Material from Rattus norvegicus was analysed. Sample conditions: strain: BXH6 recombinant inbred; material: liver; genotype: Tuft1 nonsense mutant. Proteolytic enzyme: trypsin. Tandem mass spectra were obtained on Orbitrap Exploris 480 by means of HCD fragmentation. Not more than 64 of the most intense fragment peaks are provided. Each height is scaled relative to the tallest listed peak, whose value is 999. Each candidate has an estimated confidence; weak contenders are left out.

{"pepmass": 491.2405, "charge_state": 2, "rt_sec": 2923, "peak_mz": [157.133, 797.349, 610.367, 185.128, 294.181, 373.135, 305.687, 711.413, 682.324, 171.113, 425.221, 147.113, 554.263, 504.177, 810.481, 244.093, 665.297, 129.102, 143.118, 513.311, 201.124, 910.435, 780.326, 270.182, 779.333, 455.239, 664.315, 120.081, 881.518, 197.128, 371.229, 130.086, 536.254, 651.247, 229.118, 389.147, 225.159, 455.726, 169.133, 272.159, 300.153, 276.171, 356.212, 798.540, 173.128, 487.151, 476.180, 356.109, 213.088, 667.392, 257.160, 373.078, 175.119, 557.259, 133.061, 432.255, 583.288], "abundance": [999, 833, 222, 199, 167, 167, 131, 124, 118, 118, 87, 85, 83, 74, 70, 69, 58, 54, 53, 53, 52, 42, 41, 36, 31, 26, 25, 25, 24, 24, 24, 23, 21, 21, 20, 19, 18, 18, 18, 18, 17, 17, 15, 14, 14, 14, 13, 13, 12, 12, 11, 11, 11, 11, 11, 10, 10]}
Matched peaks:
147.113: y1
294.181: y2
425.221: y3
554.263: y4
682.324: y5
797.349: y6
910.435: y7
185.128: b2
300.153: b3
557.259: b5
129.102: y1-H2O
130.086: y1-NH3
276.171: y2-H2O
536.254: y4-H2O
664.315: y5-H2O
665.297: y5-NH3
779.333: y6-H2O
780.326: y6-NH3
157.133: a2
272.159: a3
201.124: ID-CO internal
229.118: ID internal
244.093: DQ internal
373.135: DQE internal
389.147: QEM internal
504.177: DQEM internal
120.081: Imm-F
Top candidate: AIDQEMFK [99%]
Elemental formula: C43H68N10O14S
Bonds covered: 7 of 7
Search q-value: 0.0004
Protein's organism: Rattus norvegicus
Order not shown by the fragments: none